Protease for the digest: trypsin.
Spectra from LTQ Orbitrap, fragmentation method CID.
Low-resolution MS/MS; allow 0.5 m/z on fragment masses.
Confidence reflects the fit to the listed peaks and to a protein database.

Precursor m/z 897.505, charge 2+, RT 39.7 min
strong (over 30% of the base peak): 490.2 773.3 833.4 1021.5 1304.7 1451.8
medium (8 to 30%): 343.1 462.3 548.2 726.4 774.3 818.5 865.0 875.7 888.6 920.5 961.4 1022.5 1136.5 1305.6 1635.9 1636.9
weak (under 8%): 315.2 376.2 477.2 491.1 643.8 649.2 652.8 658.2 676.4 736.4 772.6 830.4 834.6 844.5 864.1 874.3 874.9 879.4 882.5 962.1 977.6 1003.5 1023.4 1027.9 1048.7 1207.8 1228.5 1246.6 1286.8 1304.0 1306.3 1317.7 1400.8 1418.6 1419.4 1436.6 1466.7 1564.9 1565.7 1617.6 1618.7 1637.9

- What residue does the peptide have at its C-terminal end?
  Lysine, written K.

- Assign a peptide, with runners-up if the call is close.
  [TMT6plex]-LFPADTSPSTATK[TMT6plex]
Reliability: 0.99

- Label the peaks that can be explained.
  a1 315.2; b1 343.1; y1 376.2; a2 462.3; y2 477.2; b2 490.2; b2 isotope 491.1; y3 548.2; y11-H2O²⁺ 643.8; y4 649.2; y11²⁺ 652.8; b4 658.2; y12²⁺ 726.4; y5 736.4; b5 773.3; b5 isotope 774.3; y6 833.4; y6 isotope 834.6; b6 874.3; precursor-H2O²⁺ 888.6; y7 920.5; b7 961.4; y8-H2O 1003.5; y8 1021.5; y8 isotope 1022.5; y9 1136.5; b10-H2O 1228.5; b10 1246.6; y11 1304.7; y11 isotope 1305.6; b11 1317.7; b12 1418.6; y12 1451.8

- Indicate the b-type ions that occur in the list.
  b1, b2, b4, b5, b6, b7, b10, b11 and b12.